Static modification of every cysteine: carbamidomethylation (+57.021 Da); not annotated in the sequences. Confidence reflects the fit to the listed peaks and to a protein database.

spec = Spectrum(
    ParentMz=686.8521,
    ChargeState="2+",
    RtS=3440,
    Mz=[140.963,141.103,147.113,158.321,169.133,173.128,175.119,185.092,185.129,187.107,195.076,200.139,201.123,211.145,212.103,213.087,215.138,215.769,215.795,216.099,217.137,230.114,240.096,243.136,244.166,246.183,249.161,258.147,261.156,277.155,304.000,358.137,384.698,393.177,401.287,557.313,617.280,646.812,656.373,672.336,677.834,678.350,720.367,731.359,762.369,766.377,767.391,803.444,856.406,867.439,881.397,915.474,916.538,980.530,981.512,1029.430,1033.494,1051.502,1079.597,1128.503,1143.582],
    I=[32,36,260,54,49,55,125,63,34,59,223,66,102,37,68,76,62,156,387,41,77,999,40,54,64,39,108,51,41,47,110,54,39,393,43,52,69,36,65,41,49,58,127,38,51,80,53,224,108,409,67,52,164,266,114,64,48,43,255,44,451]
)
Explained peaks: y1 at 147.113, y2 at 246.183, y6 at 720.367, y7 at 867.439, y8 at 980.530, y9 at 1143.582, b2 at 230.114, b3 at 393.177, y6-CH4SO at 656.373, y7-CH4SO at 803.444, b2-H2O at 212.103, b2-NH3 at 213.087, precursor-H2O^2 at 677.834, internal YI-CO at 249.161, internal YI at 277.155
Likeliest peptide: TQYIFNNM(+15.99)VVK
P(correct): 99%
Mods: oxidation on M8
Molecular formula: C62H97N15O18S
Theoretical neutral mass: 1371.6857 Da
Precursor mass error: +2.9 ppm
Bond coverage: 6 of 10
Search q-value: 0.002
Protein: Alpha-mannosidase (MAN2A1, F1N7T2)
Protein positions: 193-203
Protein's organism: Bos taurus

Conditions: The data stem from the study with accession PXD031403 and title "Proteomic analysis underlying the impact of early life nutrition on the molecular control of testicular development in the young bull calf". Taxon: Bos taurus. Recorded for this sample: material: testes parenchyma. The peptides result from digestion with trypsin. Note that the data were acquired on Q Exactive with HCD fragmentation.